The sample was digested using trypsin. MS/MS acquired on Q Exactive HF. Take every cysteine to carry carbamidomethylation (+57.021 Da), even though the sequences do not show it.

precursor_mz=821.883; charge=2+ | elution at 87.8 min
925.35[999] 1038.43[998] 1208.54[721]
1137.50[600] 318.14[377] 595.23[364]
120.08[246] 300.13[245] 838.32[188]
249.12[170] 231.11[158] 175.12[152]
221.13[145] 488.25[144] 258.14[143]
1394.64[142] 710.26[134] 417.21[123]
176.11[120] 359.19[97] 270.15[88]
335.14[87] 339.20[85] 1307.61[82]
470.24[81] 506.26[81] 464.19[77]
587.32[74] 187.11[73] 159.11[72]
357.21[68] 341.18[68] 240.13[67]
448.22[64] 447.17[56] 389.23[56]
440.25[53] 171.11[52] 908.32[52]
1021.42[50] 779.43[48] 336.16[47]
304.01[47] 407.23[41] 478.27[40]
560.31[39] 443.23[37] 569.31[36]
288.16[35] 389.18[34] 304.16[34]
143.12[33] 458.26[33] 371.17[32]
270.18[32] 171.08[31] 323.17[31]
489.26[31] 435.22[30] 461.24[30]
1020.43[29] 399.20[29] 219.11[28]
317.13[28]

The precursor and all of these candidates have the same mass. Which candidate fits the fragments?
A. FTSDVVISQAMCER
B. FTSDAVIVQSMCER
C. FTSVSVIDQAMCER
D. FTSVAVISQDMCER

D, which is FTSVAVISQDMCER. Match counts for b and y ions: 8 for A, 8 for B, 10 for C and 16 for D.

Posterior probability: 99%
Identified fragments: imm(F) 120.08, int(VA-CO) 143.12, int(SV-CO) 159.11, int(VA) 171.11, y1 175.12, int(SV) 187.11, a2 221.13, b2-H2O 231.11, int(SVA-H2O) 240.13, b2 249.12, int(SVA) 258.14, int(TSV-H2O) 270.15, int(VAV) 270.18, int(TSV) 288.16, y2 304.16, b3-H2O 318.14, b3 336.16, int(SVAV) 357.21, int(TSVA) 359.19, b4-H2O 417.21, b4 435.22, y3-NH3 447.17, y3 464.19, a5 478.27, b5-H2O 488.25, b5 506.26, b6-H2O 587.32, y4 595.23, y5 710.26, y6 838.32, y7-NH3 908.32, y7 925.35, y8-H2O 1020.43, y8 1038.43, y9 1137.50, y10 1208.54, y11 1307.61, y12 1394.64